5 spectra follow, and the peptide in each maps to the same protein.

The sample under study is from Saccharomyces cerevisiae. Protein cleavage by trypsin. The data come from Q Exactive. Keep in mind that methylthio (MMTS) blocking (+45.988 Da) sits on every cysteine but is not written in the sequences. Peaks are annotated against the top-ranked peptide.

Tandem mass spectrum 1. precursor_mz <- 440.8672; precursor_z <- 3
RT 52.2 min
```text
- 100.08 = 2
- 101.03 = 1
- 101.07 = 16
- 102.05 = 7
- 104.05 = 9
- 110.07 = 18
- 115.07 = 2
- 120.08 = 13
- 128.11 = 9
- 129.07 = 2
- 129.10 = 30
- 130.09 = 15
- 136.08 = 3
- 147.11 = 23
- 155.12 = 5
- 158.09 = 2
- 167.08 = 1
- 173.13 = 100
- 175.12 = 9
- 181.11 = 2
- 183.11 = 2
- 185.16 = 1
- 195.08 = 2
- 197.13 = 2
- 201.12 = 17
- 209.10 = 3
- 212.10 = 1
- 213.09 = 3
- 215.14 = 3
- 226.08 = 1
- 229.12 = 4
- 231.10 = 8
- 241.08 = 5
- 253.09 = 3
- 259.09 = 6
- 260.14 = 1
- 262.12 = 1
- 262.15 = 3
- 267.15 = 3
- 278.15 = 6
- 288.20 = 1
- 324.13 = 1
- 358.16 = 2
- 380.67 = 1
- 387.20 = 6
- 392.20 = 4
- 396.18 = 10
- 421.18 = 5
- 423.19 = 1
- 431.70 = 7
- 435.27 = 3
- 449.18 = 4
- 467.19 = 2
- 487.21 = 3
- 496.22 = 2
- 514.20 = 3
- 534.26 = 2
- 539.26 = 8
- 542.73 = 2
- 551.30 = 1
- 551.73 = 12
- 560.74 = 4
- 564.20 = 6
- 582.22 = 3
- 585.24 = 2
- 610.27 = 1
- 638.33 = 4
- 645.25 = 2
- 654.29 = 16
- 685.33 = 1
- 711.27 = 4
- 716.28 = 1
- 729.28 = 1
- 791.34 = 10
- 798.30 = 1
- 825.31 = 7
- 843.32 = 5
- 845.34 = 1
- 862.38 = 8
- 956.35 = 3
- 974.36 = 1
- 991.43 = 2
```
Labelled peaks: 147.11 y1 +K, 278.15 y2 +M, 392.20 y3 +N, 539.26 y4 +F, 654.29 y5 +D, 791.34 y6 +H, 396.18 y6(2+), 862.38 y7 +A, 431.70 y7(2+), 991.43 y8 +E, 496.22 y8(2+), 560.74 y9(2+) +E, 610.27 y10(2+) +V, 201.12 b2 +TV, 129.10 y1-H2O, 130.09 y1-NH3, 260.14 y2-H2O, 487.21 y8-H2O(2+), 551.73 y9-H2O(2+), 183.11 b2-H2O, 173.13 a2, 181.11 internal-AH-CO, 209.10 internal-AH, 229.12 internal-VE, 231.10 internal-EE-CO, 241.08 internal-EE-H2O, 253.09 internal-HD, 259.09 internal-EE, 324.13 internal-AHD, 358.16 internal-VEE, 467.19 internal-EEAH, 514.20 internal-HDFN, 102.05 imm(E), 104.05 imm(M), 110.07 imm(H), 120.08 imm(F)
Leading candidate: TVEEAHDFNMK
Probability correct: 99%

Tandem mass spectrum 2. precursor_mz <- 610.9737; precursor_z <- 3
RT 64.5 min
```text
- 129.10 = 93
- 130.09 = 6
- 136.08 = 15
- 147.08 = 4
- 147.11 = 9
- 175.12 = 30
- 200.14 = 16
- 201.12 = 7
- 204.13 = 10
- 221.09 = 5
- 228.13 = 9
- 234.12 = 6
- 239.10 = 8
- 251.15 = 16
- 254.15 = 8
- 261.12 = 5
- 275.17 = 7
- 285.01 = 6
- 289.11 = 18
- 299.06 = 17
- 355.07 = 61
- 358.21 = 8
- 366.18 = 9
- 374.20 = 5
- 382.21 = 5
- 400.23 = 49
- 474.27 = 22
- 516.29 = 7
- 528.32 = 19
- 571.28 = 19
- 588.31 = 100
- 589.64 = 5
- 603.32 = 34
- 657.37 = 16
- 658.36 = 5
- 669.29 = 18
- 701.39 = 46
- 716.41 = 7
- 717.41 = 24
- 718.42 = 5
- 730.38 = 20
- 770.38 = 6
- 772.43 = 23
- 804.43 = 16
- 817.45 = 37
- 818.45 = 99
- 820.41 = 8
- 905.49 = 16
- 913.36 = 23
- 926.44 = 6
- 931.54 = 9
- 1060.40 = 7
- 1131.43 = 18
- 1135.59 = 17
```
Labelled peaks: 175.12 y1 +R, 400.23 y3 +PQ, 528.32 y4 +K, 657.37 y5 +E, 804.43 y6 +F, 905.49 y7 +T, 1135.59 y9 +TE, 770.38 y13(2+), 926.44 b8, 589.64 parent-CH4SO(3+), 136.08 imm(Y)
Leading candidate: KYGM[+15.9949]SITETFEKPQR
Probability correct: 99%

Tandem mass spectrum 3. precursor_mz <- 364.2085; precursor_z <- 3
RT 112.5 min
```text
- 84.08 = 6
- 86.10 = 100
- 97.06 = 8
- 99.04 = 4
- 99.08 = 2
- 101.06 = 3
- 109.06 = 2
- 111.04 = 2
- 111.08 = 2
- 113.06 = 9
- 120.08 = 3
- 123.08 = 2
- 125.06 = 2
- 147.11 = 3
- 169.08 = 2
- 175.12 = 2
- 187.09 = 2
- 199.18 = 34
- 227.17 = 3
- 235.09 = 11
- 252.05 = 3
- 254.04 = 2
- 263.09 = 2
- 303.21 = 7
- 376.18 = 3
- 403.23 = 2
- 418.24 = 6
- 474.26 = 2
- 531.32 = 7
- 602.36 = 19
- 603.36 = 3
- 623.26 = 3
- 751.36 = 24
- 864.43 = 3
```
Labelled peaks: 147.11 y1 +K, 303.21 y2 +R, 418.24 y3 +D, 531.32 y4 +L, 602.36 y5 +A, 751.36 y6 +C, 376.18 y6(2+), 864.43 y7 +L, 227.17 b2 +LL, 199.18 a2, 235.09 internal-LC-CO, 263.09 internal-LC, 84.08 imm(K-NH3), 86.10 imm(L/I)
Leading candidate: LLLCALDRK
Probability correct: 99%

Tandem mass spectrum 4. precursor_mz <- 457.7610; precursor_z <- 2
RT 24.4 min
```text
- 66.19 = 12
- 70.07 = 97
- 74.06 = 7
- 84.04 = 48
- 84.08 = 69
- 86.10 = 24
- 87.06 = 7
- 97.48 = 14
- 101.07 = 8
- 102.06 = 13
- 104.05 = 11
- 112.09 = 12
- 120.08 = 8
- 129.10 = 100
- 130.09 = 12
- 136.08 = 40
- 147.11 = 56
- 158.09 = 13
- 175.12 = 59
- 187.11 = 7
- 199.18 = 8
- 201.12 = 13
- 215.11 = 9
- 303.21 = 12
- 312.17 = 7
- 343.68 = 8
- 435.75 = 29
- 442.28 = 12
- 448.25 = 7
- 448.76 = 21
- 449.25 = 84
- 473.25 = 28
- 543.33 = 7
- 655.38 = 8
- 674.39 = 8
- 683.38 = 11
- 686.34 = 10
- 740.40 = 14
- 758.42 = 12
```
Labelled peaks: 175.12 y1 +R, 442.28 y4 +PIG, 543.33 y5 +T, 758.42 y7 +TN, 473.25 b4, 683.38 b6 +PI, 740.40 b7 +G, 158.09 y1-NH3, 215.11 y2-NH3, 448.76 parent-H2O(2+), 449.25 parent-NH3(2+), 70.07 imm(P), 74.06 imm(T), 86.10 imm(L/I), 87.06 imm(N), 112.09 imm(R-NH3)
Leading candidate: RTNTPIGR
Probability correct: 99%

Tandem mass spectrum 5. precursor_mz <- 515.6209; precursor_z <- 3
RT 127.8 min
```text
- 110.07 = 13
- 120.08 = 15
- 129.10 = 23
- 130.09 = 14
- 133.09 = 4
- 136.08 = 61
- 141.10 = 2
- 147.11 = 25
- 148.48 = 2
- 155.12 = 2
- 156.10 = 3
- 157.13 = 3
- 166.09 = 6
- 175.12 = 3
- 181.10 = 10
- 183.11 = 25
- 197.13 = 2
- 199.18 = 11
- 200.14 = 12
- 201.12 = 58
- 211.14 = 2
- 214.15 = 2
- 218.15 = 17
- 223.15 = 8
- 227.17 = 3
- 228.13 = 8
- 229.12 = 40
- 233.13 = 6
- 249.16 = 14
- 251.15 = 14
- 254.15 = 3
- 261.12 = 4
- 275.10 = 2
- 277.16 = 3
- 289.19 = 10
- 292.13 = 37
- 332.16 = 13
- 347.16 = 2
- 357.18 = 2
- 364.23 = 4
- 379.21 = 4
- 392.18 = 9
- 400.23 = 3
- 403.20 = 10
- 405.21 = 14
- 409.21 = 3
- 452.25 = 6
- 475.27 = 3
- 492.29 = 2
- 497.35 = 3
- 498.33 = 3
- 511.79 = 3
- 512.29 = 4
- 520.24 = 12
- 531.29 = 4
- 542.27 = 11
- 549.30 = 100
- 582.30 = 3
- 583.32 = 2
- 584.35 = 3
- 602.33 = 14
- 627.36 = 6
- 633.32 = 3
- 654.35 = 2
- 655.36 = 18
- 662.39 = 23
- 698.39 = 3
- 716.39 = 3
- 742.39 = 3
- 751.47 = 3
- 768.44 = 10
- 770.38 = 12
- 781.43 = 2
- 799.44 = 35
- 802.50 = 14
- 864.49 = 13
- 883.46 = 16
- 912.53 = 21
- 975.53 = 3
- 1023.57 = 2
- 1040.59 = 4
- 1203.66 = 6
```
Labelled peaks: 147.11 y1 +K, 218.15 y2 +A, 289.19 y3 +A, 452.25 y4 +Y, 549.30 y5 +P, 662.39 y6 +I, 799.44 y7 +H, 400.23 y7(2+), 912.53 y8 +I, 1040.59 y9 +Q, 1203.66 y10 +Y, 602.33 y10(2+), 716.39 y12(2+) +DI, 229.12 b2 +ID, 633.32 b5 +IYQ, 883.46 b7 +IH, 129.10 y1-H2O, 130.09 y1-NH3, 200.14 y2-H2O, 1023.57 y9-NH3, 512.29 y9-NH3(2+), 655.36 b11-H2O(2+), 201.12 a2, 211.14 internal-IP, 223.15 internal-IH-CO, 233.13 internal-PY-CO, 249.16 internal-IY-CO, 251.15 internal-IH, 261.12 internal-PY, 277.16 internal-IY, 292.13 internal-YQ, 332.16 internal-PYA, 364.23 internal-IHI, 379.21 internal-QIH, 392.18 internal-DIY, 403.20 internal-PYAA, 405.21 internal-IYQ, 492.29 internal-QIHI, 520.24 internal-DIYQ, 542.27 internal-YQIH, 110.07 imm(H), 136.08 imm(Y)
Leading candidate: IDIYQIHIPYAAK
Probability correct: 99%

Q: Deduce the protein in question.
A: DNA-directed RNA polymerase II subunit RPB2 (RPB2, P08518).

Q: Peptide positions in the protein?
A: LLLCALDRK (385-393), TVEEAHDFNMK (435-445), RTNTPIGR (497-504), KYGMSITETFEKPQR (865-879), IDIYQIHIPYAAK (1189-1201).

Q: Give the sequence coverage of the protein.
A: Together they cover 56 out of 1224 residues (5%).